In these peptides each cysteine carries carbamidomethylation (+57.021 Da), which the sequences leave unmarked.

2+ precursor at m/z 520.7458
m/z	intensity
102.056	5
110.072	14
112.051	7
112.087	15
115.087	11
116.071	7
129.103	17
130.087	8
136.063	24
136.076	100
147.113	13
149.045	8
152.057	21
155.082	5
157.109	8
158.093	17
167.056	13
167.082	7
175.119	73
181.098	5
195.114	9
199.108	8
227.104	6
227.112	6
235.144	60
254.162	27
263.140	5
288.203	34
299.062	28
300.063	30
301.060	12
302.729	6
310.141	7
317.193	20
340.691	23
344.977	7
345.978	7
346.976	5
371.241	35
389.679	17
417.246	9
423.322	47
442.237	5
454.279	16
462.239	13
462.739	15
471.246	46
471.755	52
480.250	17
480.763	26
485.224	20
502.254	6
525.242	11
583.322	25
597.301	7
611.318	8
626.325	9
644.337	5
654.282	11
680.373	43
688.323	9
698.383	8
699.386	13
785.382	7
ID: YVPET(ph)PVR [0.99]
Modifications: phosphorylation on T5
Molecular formula: C44H70N11O16P
Error: +3.0 ppm
Explained intensity: 44%
Measured neutral mass: 1039.477 Da
Peak annotations:
immonium E 102.056
immonium R-NH3 112.087
immonium Y 136.076
y1-H2O 157.109
y1-NH3 158.093
y1 175.119
int PE-CO 199.108
int PE 227.104
a2 235.144
b2 263.140
y6-H3PO4²⁺ 340.691
y3 371.241
y6²⁺ 389.679
y4-H3PO4 454.279
precursor-H3PO4²⁺ 471.755
y5-H3PO4 583.322
y6-H3PO4 680.373

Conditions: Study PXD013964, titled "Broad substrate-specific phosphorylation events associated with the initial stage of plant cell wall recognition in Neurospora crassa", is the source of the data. The sample was prepared from Neurospora crassa. Experimental condition: strain: FGSC 2489; genotype: wild type; medium: Vogel's salts, pre-grown on 2% sucrose; treatment: cellobiose; dose: 0.5%; time: 2 minute; extract: IMAC phosphopeptide enrichment. Spectrometer: Q Exactive.